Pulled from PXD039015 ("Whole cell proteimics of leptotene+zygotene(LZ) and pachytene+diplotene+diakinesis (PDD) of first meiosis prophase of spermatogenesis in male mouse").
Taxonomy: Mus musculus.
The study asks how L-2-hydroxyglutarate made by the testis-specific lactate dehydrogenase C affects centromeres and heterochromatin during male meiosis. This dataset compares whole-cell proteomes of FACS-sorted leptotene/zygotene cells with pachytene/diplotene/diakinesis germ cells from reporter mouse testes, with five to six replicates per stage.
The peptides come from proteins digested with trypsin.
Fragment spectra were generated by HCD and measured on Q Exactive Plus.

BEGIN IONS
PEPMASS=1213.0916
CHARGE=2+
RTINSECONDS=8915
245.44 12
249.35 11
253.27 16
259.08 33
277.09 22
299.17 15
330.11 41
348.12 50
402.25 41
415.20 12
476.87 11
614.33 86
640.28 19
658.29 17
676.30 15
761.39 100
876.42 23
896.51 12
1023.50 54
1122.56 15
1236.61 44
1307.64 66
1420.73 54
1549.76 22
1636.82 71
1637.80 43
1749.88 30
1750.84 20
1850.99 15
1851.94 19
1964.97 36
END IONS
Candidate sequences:
1. EM[Oxidation]ALNTLSEIANVFDFPDLNR, probability 99%
PTMs: oxidation on M2
Formula: C106H165N27O36S
Calculated monoisotopic mass: 2424.1631 Da
Mass error: +2.3 ppm
Share of listed intensity explained: 82%
Cleavages seen: 15 of 20
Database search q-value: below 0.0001
Species: Mus musculus
Stretches of unproven order: E1-M2, N5-T6, P17-D18, L19-R21
Peak identities: 259.08 is b(2)-H2O, 277.09 is b(2), 299.17 is int. ALN, 330.11 is b(3)-H2O, 348.12 is b(3), 402.25 is y(3), 614.33 is y(5), 658.29 is b(6)-H2O, 676.30 is b(6), 761.39 is y(6), 876.42 is b(8), 1023.50 is y(8), 1122.56 is y(9), 1236.61 is y(10), 1307.64 is y(11), 1420.73 is y(12), 1549.76 is b(14), 1636.82 is y(14), 1749.88 is y(15), 1964.97 is y(17)